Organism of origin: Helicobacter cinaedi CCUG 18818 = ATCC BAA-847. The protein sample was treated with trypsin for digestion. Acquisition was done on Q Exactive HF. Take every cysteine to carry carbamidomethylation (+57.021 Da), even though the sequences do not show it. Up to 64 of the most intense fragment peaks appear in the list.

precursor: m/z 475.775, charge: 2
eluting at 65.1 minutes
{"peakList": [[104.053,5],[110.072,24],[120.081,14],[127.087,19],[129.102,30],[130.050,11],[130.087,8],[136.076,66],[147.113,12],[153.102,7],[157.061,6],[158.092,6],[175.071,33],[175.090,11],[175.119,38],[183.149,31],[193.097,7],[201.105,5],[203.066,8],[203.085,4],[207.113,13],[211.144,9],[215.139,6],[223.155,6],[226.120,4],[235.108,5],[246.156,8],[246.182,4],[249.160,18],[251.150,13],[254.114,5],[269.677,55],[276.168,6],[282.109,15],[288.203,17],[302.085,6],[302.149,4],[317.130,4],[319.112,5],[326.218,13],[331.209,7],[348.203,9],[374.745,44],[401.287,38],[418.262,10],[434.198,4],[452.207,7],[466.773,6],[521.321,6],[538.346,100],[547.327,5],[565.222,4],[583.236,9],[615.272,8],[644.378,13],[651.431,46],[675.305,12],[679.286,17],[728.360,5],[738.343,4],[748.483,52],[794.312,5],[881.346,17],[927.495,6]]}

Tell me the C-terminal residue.
Arginine, R.

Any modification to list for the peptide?
No, none.

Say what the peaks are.
175.119 y1, 288.203 y2, 401.287 y3, 538.346 y4, 269.677 y4++, 651.431 y5, 326.218 y5++, 748.483 y6, 374.745 y6++, 418.262 y7++, 203.066 b2, 158.092 y1-NH3, 521.321 y4-NH3, 282.109 b3-H2O, 175.071 a2, 466.773 prec-H2O++, 183.149 internal-PL-CO, 211.144 internal-PL, 223.155 internal-LH-CO, 251.150 internal-LH, 348.203 internal-PLH, 110.072 immonium H

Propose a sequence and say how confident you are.
1. DSPLHILR 0.99

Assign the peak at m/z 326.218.
The signal at m/z 326.218 corresponds to y5++, namely the last 5 residues (LHILR), charge 2+.

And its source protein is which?
Lipase family protein (HCBAA847_1584, A0AAI8MNE3), residues 50 to 57 (other genes whose proteins hold it: 1).

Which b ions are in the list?
b2.